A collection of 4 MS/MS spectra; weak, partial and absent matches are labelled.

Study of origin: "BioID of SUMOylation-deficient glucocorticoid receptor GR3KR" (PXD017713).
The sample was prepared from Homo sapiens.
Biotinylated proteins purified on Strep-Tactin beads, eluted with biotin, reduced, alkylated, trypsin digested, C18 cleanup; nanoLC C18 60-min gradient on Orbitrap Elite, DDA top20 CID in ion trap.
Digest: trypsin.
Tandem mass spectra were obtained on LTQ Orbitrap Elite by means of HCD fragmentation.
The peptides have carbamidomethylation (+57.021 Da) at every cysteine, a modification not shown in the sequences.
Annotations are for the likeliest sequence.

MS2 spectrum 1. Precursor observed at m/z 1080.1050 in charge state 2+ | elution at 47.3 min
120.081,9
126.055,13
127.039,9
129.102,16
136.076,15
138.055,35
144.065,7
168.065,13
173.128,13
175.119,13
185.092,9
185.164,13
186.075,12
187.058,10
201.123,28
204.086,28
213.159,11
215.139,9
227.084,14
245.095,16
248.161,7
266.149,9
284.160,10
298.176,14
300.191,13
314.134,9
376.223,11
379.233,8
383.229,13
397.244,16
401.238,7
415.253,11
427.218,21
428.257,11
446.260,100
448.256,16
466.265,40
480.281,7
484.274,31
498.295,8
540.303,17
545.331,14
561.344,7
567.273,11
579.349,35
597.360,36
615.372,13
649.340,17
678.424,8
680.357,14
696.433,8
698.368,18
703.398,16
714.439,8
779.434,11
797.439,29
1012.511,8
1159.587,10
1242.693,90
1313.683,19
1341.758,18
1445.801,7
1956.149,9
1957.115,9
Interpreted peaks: none made
Candidate: no reliable match

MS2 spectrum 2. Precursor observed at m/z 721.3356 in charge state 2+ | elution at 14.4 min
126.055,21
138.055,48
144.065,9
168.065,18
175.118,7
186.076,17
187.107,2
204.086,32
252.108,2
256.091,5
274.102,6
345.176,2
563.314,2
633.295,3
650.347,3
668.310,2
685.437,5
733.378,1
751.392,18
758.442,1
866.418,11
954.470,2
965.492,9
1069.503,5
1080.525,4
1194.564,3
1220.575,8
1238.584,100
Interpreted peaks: 175.12 (y1 +R); 563.31 (y5); 650.35 (y6 +S); 751.39 (y7 +T); 866.42 (y8 +D); 965.49 (y9 +V); 1080.53 (y10 +D); 274.10 (b3 +ASD); 733.38 (y7-H2O); 256.09 (b3-H2O); 138.06 (ox HexNAc fragment); 144.07 (ox HexNAc fragment); 168.07 (ox HexNAc-2H2O); 186.08 (ox HexNAc-H2O); 204.09 (ox HexNAc); 1238.58 (Y0)
Candidate: ASDVDTSSSTLR with O-linked sugar of composition HexNAc1 (+203.079 Da); the site is not settled
Reliability: highly likely

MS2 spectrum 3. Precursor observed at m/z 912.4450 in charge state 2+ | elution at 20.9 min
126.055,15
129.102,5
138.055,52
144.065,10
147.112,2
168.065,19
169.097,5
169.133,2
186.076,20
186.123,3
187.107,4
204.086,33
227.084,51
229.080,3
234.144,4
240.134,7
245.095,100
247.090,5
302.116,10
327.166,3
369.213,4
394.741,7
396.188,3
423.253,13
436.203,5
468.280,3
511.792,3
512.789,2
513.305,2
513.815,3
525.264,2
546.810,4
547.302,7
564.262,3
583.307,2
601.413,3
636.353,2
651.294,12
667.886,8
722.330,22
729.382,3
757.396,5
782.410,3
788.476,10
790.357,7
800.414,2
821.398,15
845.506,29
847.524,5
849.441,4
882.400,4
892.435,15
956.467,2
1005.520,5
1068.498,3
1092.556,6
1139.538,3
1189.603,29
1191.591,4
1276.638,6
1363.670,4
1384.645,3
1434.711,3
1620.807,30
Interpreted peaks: 147.11 (y1 +K); 234.14 (y2 +S); 436.20 (y4 +SD); 564.26 (y5 +Q); 651.29 (y6 +S); 722.33 (y7 +A); 821.40 (y8 +V); 892.44 (y9 +A); 1005.52 (y10 +L); 1092.56 (y11 +S); 1189.60 (y12 +P); 1276.64 (y13 +S); 1363.67 (y14 +S); 1434.71 (y15 +A); 187.11 (b2 +VS); 729.38 (b8); 800.41 (b9 +A); 129.10 (y1-H2O); 169.10 (b2-H2O); 240.13 (b3-H2O); 327.17 (b4-H2O); 782.41 (b9-H2O); 138.06 (ox HexNAc fragment); 144.07 (ox HexNAc fragment); 168.07 (ox HexNAc-2H2O); 186.08 (ox HexNAc-H2O); 204.09 (ox HexNAc); 1620.81 (Y0); 369.21 (internal PSLA); 468.28 (internal PSLAV)
Candidate: VSASSPSLAVASQSDSK, carrying O-linked sugar of composition HexNAc1 (+203.079 Da) at an undetermined site
Reliability: highly likely

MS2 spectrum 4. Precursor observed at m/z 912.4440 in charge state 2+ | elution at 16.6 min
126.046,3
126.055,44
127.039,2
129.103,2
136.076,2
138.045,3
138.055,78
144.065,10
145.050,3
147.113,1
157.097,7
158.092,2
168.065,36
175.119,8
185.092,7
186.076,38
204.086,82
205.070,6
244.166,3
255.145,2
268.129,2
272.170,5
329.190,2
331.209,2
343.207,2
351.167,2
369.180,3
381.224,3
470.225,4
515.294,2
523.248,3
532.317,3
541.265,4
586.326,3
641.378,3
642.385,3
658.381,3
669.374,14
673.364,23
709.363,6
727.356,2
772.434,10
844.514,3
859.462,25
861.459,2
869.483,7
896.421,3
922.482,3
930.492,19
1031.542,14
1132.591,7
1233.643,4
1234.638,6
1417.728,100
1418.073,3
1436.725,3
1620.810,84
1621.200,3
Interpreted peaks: 175.12 (y1 +R); 272.17 (y2 +P); 343.21 (y3 +A); 515.29 (y5 +TA); 586.33 (y6 +A); 673.36 (y7 +S); 772.43 (y8 +V); 859.46 (y9 +S); 930.49 (y10 +A); 1031.54 (y11 +T); 1132.59 (y12 +T); 1233.64 (y13 +T); 185.09 (b2 +SP); 158.09 (y1-NH3); 255.15 (y2-NH3); 268.13 (b3-H2O); 369.18 (b4-H2O); 470.23 (b5-H2O); 541.27 (b6-H2O); 727.36 (b8-H2O); 157.10 (a2); 138.06 (ox HexNAc fragment); 144.07 (ox HexNAc fragment); 168.07 (ox HexNAc-2H2O); 186.08 (ox HexNAc-H2O); 204.09 (ox HexNAc); 709.36 (Y0++); 1417.73 (Y0); 1620.81 (Y1)
Candidate: SPTTTASVSATAAPR + O-linked sugar of composition HexNAc2 (+406.159 Da) (site open)
Reliability: highly likely